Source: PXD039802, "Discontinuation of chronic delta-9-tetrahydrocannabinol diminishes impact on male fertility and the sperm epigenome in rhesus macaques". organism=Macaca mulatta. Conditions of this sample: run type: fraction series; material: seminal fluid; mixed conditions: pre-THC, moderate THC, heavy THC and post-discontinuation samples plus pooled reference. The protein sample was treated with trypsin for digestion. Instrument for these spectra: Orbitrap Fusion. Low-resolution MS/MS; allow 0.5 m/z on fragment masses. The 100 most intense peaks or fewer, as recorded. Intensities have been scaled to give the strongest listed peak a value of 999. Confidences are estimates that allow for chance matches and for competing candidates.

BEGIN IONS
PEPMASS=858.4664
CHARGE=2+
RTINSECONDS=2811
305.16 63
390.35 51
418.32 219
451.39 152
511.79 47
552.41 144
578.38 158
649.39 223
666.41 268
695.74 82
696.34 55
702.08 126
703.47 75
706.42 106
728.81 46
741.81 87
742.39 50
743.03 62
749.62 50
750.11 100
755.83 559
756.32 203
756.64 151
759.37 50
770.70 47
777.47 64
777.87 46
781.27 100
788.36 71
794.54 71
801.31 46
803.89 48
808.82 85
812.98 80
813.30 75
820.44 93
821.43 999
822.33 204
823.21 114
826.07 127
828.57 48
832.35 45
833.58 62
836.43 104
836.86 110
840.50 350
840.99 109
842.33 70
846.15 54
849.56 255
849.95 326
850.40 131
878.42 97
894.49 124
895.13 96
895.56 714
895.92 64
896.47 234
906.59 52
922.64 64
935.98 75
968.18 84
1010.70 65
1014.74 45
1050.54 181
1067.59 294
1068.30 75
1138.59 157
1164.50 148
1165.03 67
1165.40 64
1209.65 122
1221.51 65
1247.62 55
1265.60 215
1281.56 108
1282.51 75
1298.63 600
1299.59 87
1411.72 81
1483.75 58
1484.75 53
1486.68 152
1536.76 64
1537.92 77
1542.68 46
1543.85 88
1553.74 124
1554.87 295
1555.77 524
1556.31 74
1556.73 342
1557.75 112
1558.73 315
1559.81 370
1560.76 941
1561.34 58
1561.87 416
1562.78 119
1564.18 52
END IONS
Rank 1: (+304.21)-IC(+57.02)AGDTQNTK(+304.21)
ID confidence: 99%
Explained intensity: 36%
Cleavages seen: 9 of 9
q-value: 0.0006
Order not shown by the fragments: none
Assignments: 451.39 (y1+); 552.41 (y2+); 666.41 (y3+); 794.54 (y4+); 895.56 (y5+); 1010.70 (y6+); 1067.59 (y7+); 1138.59 (y8+); 1298.63 (y9+); 418.32 (b1+); 578.38 (b2+); 649.39 (b3+); 706.42 (b4+); 821.43 (b5+); 1050.54 (b7+); 1164.50 (b8+); 1265.60 (b9+); 777.47 (y4-NH3+); 1247.62 (b9-H2O+); 390.35 (a1+); 894.49 (a6+); 849.95 (precursor-H2O++); 822.33 (b5+ M+1); 1299.59 (y9+ M+1)